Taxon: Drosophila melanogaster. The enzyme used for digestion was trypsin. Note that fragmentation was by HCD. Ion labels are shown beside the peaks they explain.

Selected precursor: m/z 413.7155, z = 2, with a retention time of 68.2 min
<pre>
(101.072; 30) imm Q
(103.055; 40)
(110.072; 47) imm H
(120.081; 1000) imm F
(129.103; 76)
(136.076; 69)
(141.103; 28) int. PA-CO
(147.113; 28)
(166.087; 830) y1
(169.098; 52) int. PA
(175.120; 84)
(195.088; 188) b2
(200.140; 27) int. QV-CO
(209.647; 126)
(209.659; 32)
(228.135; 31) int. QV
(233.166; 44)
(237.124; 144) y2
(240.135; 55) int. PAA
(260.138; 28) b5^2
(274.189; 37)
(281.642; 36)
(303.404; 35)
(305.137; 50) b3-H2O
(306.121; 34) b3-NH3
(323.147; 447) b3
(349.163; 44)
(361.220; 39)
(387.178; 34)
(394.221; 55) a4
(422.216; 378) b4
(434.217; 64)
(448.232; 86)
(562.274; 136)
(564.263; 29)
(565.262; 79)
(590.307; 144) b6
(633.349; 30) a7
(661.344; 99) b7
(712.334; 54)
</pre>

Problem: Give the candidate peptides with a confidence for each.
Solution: GHQVPAAF
Confidence: confident
Also possible: n/a

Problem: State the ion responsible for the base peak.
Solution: The ion at m/z 120.081 is imm F, corresponding to the immonium ion of phenylalanine.

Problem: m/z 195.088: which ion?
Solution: Identity of m/z 195.088: b2 - the first 2 residues (GH), charge 1+.

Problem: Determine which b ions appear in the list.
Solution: b2, b3, b4, b5, b6 and b7.